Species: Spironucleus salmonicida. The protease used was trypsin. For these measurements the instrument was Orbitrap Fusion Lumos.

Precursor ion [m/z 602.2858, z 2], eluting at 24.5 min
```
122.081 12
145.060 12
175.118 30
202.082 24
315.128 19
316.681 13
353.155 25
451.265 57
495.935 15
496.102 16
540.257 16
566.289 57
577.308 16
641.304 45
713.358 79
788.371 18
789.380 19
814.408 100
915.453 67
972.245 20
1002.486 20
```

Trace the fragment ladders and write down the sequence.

The precursor's neutral mass is 1202.557 Da, given m/z 602.2858 and charge 2+.

We read the y series from the C-terminus, starting from water plus a proton (19.018):
y1 175.118: +156.100 = R
y3 451.265: +276.147 = perhaps L/I + Y (order unknown)
y4 566.289: +115.024 = D
y5 713.358: +147.069 = F
y6 814.408: +101.050 = T
y7 915.453: +101.045 = T
y8 1002.486: +87.033 = S
Delta mass, final y ion to intact peptide (MH+): 201.08 = perhaps N + S (order unknown)

Here is the b series, read from the N-terminus and starting from a proton (1.007):
b2 145.060: +144.053 = perhaps G + S (order unknown)
b3 202.082: +57.022 = G

Together the steps give (144.053 Da)GSTTFD(276.147 Da)R, with each open stretch written as its mass.

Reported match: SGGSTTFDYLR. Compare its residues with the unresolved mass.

Gap 144.053 -> SG (144.053)
Gap 276.147 -> YL (276.147)
Its calculated mass is 1202.557 Da, and the precursor gives 1202.557.

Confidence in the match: near certain
Ions assigned: 814.408 y6, 713.358 y5, 915.453 y7, 451.265 y3, 566.289 y4, 175.118 y1, 202.082 b3, 1002.486 y8, 145.060 b2